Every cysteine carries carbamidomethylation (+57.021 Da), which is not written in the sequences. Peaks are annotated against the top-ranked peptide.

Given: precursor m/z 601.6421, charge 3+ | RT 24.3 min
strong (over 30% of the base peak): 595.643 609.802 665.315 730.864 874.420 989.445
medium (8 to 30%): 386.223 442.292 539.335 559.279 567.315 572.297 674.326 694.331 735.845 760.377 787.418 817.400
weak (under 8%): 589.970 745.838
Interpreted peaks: y3+ +NPR at 386.223, y4+ +W at 572.297, y6+ +ST at 760.377, y7+ +G at 817.400, y8+ +G at 874.420, y9+ +D at 989.445, y10++ +K at 559.279, y11++ +T at 609.802, y12++ +E at 674.326, y13++ +L at 730.864, y14++ +L at 787.418, y12-H2O++ at 665.315, b5-H2O+ at 567.315, precursor-H2O+++ at 595.643
Rank 1: QTLLETKDGGSTWNPR [confident, 99%]
Modified residues: none
Molecular formula: C77H123N23O27
Calculated mass: 1801.8959 Da
Error: +4.8 ppm
Explained intensity: 88%
Backbone bonds with an ion: 11 of 15
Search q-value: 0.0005
Order taken from the database: Q1-T2, S11-T12, N14-R16

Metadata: The sample analysed here came from Arabidopsis thaliana. The sample: material: rosette leaf, StrepTactin affinity eluate. Proteins were proteolysed with trypsin. The experiment used Q Exactive as its mass spectrometer.